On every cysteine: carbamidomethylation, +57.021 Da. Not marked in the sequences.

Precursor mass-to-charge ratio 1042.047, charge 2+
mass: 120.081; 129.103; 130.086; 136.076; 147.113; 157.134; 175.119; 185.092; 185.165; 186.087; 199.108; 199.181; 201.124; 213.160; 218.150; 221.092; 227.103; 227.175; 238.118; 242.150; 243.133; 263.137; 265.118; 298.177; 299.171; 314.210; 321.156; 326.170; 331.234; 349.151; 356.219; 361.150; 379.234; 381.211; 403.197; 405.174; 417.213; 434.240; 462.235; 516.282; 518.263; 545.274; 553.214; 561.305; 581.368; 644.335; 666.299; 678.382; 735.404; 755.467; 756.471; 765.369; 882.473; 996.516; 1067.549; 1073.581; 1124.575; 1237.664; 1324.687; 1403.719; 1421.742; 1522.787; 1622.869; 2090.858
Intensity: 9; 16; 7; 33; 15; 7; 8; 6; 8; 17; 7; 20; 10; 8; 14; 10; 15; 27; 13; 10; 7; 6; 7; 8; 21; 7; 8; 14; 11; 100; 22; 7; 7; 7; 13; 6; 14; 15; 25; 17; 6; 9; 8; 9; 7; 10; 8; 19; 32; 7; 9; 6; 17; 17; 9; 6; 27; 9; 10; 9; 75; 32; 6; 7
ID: YGQLVTPSIGANFGPSYIAK
Assignment confidence: secure, 99%
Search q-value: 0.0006; Measured neutral mass: 2082.079 Da
Fragment ions: y1 at 147.113, y2 at 218.150, y3 at 331.234, y6 at 678.382, y7 at 735.404, y8 at 882.473, y9 at 996.516, y10 at 1067.549, y11 at 1124.575, y12 at 1237.664, y13 at 1324.687, y14 at 1421.742, y15 at 1522.787, b2 at 221.092, b3 at 349.151, b4 at 462.235, b5 at 561.305, y1-H2O at 129.103, y1-NH3 at 130.086, y2-NH3 at 201.124, y3-NH3 at 314.210, b6-H2O at 644.335, a3 at 321.156, a4 at 434.240, int PS at 185.092, int LV-CO at 185.165, int GQ at 186.087, int TP at 199.108, int LV at 213.160, int QL at 242.150, int VTP at 298.177, int GQL at 299.171, int GPSY at 405.174, imm. F at 120.081, imm. Y at 136.076

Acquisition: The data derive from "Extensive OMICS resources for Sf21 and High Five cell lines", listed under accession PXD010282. The study's record names Spodoptera frugiperda and Trichoplusia ni. Sample conditions: strain: Sf21; material: cells; extract: tryptic peptides, high pH reversed-phase prefractionated; method: MaxQuant Andromeda peak list, HCD FTMS. The digest was prepared with trypsin. These are deconvoluted peaks, so an ion of higher charge, the precursor included, can appear at its 1+ m/z.